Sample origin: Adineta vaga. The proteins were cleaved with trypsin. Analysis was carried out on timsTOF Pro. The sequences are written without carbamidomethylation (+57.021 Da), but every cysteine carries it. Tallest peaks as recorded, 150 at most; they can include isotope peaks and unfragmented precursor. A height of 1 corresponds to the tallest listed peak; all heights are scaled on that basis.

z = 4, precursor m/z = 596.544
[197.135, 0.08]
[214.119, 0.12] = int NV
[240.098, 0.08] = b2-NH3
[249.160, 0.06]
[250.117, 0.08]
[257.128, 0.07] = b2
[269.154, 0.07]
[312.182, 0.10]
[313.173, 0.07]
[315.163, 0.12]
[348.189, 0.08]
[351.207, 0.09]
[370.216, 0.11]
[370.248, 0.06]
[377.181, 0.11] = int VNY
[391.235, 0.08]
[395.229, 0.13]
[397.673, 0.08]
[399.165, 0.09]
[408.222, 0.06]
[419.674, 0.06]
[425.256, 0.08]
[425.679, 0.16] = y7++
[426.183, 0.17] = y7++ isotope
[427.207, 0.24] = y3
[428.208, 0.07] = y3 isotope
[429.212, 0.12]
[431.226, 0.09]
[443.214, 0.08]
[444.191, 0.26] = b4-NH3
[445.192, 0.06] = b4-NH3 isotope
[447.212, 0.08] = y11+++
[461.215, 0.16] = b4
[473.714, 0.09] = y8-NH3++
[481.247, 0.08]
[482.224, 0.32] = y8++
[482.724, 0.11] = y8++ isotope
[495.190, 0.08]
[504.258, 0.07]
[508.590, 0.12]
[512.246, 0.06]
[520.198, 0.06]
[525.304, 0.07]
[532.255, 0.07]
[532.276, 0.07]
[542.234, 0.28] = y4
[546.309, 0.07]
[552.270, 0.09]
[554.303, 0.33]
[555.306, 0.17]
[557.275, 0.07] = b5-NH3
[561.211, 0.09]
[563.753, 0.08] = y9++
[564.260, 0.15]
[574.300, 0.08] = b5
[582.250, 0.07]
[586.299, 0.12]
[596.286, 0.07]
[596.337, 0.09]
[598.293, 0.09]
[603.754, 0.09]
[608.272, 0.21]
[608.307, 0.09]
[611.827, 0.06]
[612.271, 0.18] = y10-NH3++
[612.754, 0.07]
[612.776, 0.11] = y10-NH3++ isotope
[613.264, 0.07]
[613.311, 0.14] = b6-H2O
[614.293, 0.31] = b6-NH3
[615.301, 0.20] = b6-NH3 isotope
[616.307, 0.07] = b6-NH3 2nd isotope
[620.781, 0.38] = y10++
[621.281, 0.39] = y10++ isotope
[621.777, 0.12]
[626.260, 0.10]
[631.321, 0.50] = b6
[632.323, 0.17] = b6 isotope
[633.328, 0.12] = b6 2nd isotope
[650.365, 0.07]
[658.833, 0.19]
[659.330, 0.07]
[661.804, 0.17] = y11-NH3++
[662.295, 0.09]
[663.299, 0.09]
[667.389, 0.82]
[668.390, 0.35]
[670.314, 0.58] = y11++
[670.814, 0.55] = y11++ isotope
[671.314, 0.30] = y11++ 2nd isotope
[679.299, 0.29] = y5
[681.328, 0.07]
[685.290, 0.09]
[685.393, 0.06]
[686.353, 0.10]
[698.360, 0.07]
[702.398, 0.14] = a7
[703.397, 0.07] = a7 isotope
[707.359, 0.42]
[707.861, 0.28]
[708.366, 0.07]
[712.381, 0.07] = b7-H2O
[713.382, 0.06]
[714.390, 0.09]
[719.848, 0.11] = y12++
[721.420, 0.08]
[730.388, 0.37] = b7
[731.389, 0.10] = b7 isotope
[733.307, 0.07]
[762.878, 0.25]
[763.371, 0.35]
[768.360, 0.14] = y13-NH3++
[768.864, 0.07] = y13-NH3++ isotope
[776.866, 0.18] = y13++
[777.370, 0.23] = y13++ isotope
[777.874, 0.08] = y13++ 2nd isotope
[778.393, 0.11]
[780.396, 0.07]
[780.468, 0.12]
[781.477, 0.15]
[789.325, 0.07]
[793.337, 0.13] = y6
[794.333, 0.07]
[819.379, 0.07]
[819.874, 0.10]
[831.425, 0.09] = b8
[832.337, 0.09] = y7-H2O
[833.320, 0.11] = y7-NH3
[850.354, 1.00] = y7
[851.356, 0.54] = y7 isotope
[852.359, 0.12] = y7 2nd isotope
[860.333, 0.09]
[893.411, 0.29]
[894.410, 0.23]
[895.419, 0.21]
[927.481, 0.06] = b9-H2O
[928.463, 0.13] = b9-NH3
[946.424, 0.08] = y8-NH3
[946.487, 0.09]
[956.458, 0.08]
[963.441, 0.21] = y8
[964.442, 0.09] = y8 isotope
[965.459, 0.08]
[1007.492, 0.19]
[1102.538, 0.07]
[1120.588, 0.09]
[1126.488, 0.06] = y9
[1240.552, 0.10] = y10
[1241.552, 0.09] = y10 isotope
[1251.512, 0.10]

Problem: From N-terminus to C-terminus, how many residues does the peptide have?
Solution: It contains 21 residues.

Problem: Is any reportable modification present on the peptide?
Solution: No.

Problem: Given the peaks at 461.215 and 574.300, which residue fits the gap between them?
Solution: The spacing of 113.085 matches leucine or isoleucine (L/I), whose residue mass is 113.084.

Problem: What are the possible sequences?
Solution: {"QQGFLGVTNVVNYIGNHDHDR": 0.99}

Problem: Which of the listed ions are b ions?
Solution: b2, b4, b5, b6, b7 and b8.

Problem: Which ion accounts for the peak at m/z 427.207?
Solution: The ion at m/z 427.207 is y3, corresponding to the last 3 residues (HDR), charge 1+.

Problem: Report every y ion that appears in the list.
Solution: y3, y4, y5, y6, y7, y8, y9, y10, y11, y12 and y13.